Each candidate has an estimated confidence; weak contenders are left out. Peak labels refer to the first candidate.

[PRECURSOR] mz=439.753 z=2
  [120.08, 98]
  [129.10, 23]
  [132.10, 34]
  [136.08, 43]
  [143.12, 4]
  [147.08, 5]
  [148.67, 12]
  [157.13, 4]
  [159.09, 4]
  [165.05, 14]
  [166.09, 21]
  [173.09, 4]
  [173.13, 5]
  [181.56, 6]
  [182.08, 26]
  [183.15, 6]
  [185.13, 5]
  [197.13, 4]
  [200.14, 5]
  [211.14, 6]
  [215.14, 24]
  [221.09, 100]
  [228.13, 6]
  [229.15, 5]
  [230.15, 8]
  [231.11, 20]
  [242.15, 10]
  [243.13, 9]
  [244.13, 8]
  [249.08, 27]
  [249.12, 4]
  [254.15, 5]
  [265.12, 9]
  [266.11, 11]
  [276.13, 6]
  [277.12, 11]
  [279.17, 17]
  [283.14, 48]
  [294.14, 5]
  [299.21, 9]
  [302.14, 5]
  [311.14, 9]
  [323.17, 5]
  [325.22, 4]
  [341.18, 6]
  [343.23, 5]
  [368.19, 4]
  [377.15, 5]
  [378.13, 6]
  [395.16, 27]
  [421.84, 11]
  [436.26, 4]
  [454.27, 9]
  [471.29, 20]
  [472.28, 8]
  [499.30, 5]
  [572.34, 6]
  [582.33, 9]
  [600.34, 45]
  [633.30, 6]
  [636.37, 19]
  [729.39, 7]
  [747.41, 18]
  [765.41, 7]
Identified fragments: 132.10 y1; 279.17 y2; 200.14 b2; 299.21 b3; 471.29 b5; 600.34 b6; 747.41 b7; 454.27 b5-17; 582.33 b6-18; 729.39 b7-18; 572.34 a6; 302.14 int TAE; 120.08 imm F
Assignment: KAVTAEFL
How sure: 50%
Not ruled out: KTLQEFL - 50%
Another sequence also explains some of the peaks.

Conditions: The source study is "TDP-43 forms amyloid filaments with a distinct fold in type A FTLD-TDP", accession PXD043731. Derived from Homo sapiens. Proteolytic enzyme: chymotrypsin. Mass spectrometer: Orbitrap Eclipse. Fragmentation method: HCD.